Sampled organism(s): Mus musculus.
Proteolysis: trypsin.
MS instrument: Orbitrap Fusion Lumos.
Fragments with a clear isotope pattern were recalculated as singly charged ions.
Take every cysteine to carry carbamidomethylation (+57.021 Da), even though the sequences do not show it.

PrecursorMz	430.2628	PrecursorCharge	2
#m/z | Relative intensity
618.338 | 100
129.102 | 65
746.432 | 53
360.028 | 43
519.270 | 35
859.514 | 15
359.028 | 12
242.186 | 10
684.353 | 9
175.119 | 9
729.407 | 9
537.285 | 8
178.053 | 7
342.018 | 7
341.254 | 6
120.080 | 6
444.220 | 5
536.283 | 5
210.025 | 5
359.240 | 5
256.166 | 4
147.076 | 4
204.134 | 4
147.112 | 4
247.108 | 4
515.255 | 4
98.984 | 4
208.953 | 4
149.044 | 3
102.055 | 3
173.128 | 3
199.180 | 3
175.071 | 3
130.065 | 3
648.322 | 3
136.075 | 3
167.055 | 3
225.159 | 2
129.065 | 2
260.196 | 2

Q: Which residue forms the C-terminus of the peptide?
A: Residue: arginine (R).

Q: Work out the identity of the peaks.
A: y5 618.338, y6 746.432, y4 519.270, precursor 859.514, b2 242.186, y1 175.119, y6-NH3 729.407, b3 341.254, y3 359.240, b2-NH3 225.159

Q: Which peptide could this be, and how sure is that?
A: LKVCALR
Probability: 0.99
Other possibilities: none